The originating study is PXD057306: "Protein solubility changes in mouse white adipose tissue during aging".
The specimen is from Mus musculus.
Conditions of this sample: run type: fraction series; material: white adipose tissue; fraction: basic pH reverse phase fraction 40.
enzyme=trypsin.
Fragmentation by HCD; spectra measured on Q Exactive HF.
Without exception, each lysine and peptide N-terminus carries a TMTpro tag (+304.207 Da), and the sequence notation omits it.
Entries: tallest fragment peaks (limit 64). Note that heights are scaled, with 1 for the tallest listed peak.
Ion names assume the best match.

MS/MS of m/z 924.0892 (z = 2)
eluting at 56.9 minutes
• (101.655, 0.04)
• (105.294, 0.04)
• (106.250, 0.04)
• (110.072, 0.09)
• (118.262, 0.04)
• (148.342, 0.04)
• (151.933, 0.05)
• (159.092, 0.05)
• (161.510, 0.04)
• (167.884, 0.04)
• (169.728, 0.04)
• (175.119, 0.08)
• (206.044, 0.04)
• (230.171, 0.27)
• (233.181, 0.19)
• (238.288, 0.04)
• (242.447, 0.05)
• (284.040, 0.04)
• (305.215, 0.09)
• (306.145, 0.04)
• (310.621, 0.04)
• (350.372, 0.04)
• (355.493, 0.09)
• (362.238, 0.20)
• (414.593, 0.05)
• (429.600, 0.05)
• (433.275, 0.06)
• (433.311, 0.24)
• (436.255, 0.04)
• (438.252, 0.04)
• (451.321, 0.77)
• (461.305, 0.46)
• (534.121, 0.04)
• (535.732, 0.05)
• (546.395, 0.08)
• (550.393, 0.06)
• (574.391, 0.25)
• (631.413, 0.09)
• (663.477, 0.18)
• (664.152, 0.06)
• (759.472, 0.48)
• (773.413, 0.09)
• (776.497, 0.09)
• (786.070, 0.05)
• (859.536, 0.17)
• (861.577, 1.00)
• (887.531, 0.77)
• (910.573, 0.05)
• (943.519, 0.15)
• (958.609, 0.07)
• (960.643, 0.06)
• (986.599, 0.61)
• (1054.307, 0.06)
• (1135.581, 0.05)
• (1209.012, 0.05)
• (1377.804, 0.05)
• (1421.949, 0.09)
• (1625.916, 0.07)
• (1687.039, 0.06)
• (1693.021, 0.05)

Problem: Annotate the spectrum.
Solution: y1 (451.321) | y2 (550.393) | y3 (663.477) | y5 (861.577) | y6 (960.643) | b1 (362.238) | b2 (461.305) | b3 (574.391) | b4 (631.413) | b5 (759.472) | b6 (887.531) | b7 (986.599) | a2 (433.311) | a3 (546.395) | a6 (859.536) | a7 (958.609) | tag ion (305.215)

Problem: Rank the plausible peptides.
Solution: {"GVLGQQVPTLVK": "secure, 99%"}

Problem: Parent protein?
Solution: Hereditary hemochromatosis protein homolog (Hfe, P70387), residues 212 to 223 (shared; other genes: 1).

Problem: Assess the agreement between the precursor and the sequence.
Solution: The calculated value is m/z 924.0841, and the resulting error is +5.5 ppm.

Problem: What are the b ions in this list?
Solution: b1, b2, b3, b4, b5, b6 and b7.

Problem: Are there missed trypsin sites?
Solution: None were missed.